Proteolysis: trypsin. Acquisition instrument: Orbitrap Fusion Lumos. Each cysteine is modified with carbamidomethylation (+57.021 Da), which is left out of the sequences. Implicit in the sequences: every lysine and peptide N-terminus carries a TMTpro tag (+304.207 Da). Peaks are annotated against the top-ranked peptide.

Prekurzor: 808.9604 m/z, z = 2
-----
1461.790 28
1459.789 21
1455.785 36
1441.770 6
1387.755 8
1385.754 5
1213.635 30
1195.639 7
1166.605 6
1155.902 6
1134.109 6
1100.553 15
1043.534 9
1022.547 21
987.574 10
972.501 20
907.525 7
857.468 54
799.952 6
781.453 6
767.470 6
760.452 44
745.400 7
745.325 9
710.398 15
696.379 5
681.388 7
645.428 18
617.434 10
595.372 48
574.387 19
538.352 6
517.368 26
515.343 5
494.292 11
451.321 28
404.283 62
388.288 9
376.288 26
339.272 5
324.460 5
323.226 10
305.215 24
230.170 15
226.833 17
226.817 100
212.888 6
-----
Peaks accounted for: y(1) at 451.321, y(2) at 538.352, y(3) at 595.372, y(4) at 710.398, y(5) at 857.468, y(6) at 972.501, y(7) at 1043.534, y(8) at 1100.553, y(9) at 1213.635, b(1) at 404.283, b(2) at 517.368, b(3) at 574.387, b(4) at 645.428, b(5) at 760.452, b(6) at 907.525, b(7) at 1022.547, b(9) at 1166.605, y(9)-H2O at 1195.639, a(1) at 376.288, a(4) at 617.434, prec-H2O++ at 799.952, whole tag at 305.215
Matches: {"VLGAN[Deamidated]FDGSK": "99%"}
Chemical formula: C60[13C]14H119N13[15N]4O22; Monoisotopic mass: 1615.9067 Da; Error: -0.3 ppm; Share of listed intensity explained: 59%; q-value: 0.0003; Observed mass: 1615.906 Da; Stretches of unproven order: none